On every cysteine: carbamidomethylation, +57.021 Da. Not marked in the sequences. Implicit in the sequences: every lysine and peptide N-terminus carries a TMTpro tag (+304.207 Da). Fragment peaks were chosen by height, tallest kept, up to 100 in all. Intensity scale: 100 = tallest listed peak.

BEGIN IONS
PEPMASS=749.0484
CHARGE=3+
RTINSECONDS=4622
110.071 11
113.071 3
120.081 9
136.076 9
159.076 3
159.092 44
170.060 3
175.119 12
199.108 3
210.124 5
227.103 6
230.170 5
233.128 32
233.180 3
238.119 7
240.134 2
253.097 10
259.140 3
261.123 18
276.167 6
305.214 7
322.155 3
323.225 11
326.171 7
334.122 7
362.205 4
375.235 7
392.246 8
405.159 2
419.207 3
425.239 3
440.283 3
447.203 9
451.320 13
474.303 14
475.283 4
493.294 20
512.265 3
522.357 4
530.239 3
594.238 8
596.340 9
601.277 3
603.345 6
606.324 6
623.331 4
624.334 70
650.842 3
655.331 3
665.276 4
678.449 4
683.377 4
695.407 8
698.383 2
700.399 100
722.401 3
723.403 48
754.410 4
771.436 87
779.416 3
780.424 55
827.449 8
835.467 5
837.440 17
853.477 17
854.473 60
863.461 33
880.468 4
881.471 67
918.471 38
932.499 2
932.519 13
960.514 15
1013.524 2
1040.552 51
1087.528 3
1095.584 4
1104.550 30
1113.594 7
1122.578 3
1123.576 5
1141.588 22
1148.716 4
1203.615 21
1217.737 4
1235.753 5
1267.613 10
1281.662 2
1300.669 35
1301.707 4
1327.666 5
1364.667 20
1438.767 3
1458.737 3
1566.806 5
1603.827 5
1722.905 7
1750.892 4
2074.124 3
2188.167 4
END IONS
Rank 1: STMVGTPYWM[Oxidation]APEVVTR (99%)
Modified residues: oxidation on M10 | Chemical formula: C94[13C]7H158N22[15N]2O29S2 | Explained intensity: 82% | Backbone bonds with an ion: 16 of 16 | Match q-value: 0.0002 | Precursor neutral mass: 2244.123 Da
Peak annotations: 136.076 (Imm-Y) | 159.076 (int(GT)) | 159.092 (Imm-W) | 175.119 (y1) | 199.108 (int(TP)) | 227.103 (int(PE)) | 233.128 (int(PY-CO)) | 259.140 (y2-NH3) | 261.123 (int(PY)) | 276.167 (y2) | 305.214 (whole tag) | 326.171 (int(PEV)) | 334.122 (int(WM[Oxidation])) | 375.235 (y3) | 392.246 (b1) | 405.159 (int(WM[Oxidation]A)) | 425.239 (int(PEVV)) | 447.203 (int(PYW)) | 474.303 (y4) | 475.283 (b2-H2O) | 493.294 (b2) | 594.238 (int(PYWM[Oxidation])) | 596.340 (a3) | 603.345 (y5) | 606.324 (b3-H2O) | 624.334 (b3) | 665.276 (int(PYWM[Oxidation]A)) | 683.377 (y6-NH3) | 695.407 (a4) | 700.399 (y6) | 723.403 (b4) | 754.410 (y7-NH3) | 771.436 (y7) | 780.424 (b5) | 853.477 (a6) | 854.473 (y8-CH4SO) | 863.461 (b6-H2O) | 881.471 (b6) | 918.471 (y8) | 960.514 (b7-H2O) | 1040.552 (y9-CH4SO) | 1087.528 (y9-NH3) | 1104.550 (y9) | 1113.594 (a8) | 1123.576 (b8-H2O) | 1141.588 (b8) | 1203.615 (y10-CH4SO) | 1267.613 (y10) | 1300.669 (y11-CH4SO) | 1327.666 (b9) | 1364.667 (y11) | 1458.737 (y13-CH4SO)

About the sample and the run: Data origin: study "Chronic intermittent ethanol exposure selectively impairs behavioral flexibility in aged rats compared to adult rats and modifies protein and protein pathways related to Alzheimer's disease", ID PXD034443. The sample was taken from Rattus norvegicus. Sample details: material: hippocampus; time: aged (70 weeks old at start); tmt mix: ethanol gavage and water gavage rats; fraction: 6. Digested with trypsin. Instrument = Q Exactive HF.